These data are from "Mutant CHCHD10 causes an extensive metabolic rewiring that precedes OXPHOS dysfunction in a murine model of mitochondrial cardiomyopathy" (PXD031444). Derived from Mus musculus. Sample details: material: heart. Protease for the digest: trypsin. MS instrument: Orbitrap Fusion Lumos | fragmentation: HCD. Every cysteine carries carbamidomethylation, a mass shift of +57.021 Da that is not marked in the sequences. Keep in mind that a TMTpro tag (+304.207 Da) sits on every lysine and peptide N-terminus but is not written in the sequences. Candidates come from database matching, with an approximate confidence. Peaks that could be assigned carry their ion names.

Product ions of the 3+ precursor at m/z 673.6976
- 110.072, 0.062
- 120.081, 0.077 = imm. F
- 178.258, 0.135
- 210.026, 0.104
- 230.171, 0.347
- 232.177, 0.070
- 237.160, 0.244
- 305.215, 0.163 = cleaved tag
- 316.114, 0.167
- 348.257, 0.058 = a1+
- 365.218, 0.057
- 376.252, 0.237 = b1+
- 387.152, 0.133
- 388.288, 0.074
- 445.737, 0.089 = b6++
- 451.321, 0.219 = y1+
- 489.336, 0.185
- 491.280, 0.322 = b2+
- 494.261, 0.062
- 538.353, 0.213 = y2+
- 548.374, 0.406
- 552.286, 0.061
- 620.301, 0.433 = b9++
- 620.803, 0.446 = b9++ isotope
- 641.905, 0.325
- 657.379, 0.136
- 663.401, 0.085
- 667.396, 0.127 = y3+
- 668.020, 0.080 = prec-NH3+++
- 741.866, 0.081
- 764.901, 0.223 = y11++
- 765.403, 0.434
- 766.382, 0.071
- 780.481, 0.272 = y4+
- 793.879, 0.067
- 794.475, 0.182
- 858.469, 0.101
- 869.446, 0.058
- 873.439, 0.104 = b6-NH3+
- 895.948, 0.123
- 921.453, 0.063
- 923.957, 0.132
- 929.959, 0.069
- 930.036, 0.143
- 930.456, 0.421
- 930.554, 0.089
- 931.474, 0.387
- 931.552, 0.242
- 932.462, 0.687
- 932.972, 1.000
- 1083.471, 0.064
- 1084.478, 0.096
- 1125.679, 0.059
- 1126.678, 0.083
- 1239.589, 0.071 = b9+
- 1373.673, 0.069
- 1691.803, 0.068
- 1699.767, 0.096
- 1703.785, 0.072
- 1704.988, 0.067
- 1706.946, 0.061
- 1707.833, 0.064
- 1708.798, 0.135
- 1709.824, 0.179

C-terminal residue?
It is lysine (K).

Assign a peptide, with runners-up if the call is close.
ADAGRDFSDIESK
Estimated probability: 99%

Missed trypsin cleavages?
The chain stayed uncut after R5, which makes 1.

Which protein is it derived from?
Lipoprotein lipase (Lpl, P11152), residues 28 to 40.

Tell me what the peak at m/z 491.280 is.
At m/z 491.280: b2+, corresponding to the first 2 residues (AD), charge 1+.